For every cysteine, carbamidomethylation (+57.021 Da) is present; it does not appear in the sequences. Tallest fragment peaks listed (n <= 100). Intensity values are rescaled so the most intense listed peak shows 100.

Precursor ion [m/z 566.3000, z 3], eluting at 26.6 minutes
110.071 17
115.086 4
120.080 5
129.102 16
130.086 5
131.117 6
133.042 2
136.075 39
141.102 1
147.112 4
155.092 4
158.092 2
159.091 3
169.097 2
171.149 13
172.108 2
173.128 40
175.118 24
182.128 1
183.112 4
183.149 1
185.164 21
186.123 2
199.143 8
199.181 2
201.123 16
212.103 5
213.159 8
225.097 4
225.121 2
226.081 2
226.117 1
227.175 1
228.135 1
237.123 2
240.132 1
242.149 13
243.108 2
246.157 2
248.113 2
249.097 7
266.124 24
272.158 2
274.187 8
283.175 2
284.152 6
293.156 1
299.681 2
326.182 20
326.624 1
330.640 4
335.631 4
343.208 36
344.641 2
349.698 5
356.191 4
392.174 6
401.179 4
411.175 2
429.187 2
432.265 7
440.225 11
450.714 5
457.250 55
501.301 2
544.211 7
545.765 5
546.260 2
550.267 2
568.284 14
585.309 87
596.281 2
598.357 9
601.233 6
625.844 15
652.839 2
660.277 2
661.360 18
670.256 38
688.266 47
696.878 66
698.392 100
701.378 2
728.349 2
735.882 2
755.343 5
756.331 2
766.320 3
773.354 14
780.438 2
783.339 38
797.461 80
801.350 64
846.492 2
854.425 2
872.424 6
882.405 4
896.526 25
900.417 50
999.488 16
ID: HQYDGSIVVIQNPAR - secure
Elemental formula: C74H117N23O23 | Mass error: +5.2 ppm | Intensity explained: 82% | Residues whose order the peaks leave open: H1-Q2
Interpreted peaks: 175.118 (y1), 246.157 (y2), 343.208 (y3), 172.108 (y3^2), 457.250 (y4), 585.309 (y5), 293.156 (y5^2), 698.392 (y6), 349.698 (y6^2), 797.461 (y7), 896.526 (y8), 266.124 (b2), 429.187 (b3), 544.211 (b4), 601.233 (b5), 688.266 (b6), 344.641 (b6^2), 801.350 (b7), 401.179 (b7^2), 900.417 (b8), 450.714 (b8^2), 999.488 (b9), 158.092 (y1-17), 326.182 (y3-17), 440.225 (y4-17), 568.284 (y5-17), 780.438 (y7-17), 625.844 (y12-18^2), 248.113 (b2-18), 249.097 (b2-17), 411.175 (b3-18), 670.256 (b6-18), 335.631 (b6-18^2), 783.339 (b7-18), 392.174 (b7-18^2), 882.405 (b8-18), 773.354 (a7), 872.424 (a8), 141.102 (internal PA-28), 169.097 (internal PA), 171.149 (internal VV-28), 173.128 (internal SI-28), 183.112 (internal SI-18), 185.164 (internal IV-28), 199.143 (internal VV), 201.123 (internal SI), 212.103 (internal NP), 213.159 (internal IV), 242.149 (internal IQ), 243.108 (internal QN), 356.191 (internal IQN), 110.071 (immonium H), 136.075 (immonium Y)

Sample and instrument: The sample originates from Homo sapiens. Conditions of this sample: material: urine; clinical group: healthy; extract: protein fraction (ultrafiltration retentate, digested); fraction: fraction 6; method: LC-MS/MS, Q Exactive. These are HCD spectra.